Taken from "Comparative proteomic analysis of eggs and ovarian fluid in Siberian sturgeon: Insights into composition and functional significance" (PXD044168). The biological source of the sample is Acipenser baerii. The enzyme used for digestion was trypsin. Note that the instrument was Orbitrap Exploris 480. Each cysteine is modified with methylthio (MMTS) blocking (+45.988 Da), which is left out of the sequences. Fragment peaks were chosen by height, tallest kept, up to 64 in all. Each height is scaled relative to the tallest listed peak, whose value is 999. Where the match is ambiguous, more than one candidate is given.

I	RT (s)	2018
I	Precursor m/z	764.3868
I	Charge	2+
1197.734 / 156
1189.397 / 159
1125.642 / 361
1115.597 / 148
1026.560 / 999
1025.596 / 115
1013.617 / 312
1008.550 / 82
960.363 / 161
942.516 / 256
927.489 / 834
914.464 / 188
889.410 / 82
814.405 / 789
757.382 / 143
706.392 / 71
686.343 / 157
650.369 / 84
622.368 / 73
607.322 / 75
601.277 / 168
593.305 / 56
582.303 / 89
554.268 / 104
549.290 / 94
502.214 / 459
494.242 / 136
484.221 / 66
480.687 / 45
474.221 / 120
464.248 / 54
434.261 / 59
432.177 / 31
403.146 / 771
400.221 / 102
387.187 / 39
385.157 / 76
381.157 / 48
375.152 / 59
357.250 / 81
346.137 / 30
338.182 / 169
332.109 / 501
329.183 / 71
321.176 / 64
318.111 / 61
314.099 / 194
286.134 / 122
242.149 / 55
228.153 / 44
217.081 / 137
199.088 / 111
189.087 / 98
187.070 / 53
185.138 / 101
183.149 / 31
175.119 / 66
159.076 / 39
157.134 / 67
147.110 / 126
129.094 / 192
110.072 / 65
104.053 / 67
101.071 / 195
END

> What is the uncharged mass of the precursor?
Subtract 1.00728 from the m/z and multiply the result by 2: 1526.759 Da.

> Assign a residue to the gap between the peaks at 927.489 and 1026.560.
Observed difference: 99.071. Matching residue: valine (V). Residue mass: 99.068.

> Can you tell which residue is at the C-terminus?
Lysine (K).

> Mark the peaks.
110.072 = imm H | 159.076 = internal DA-CO | 187.070 = internal DA | 189.087 = a2 | 217.081 = b2 | 242.149 = internal LGA | 314.099 = b3-H2O | 321.176 = y3 | 332.109 = b3 | 375.152 = a4 | 387.187 = internal TDAV | 403.146 = b4 | 434.261 = y4 | 464.248 = y9^2 | 474.221 = a5 | 502.214 = b5 | 549.290 = y5 | 601.277 = b6 | 686.343 = y6 | 757.382 = y7 | 814.405 = y8 | 927.489 = y9 | 1008.550 = y10-H2O | 1026.560 = y10

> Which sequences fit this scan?
1. DTDAVVLGAHDLSSK [very high, 99%]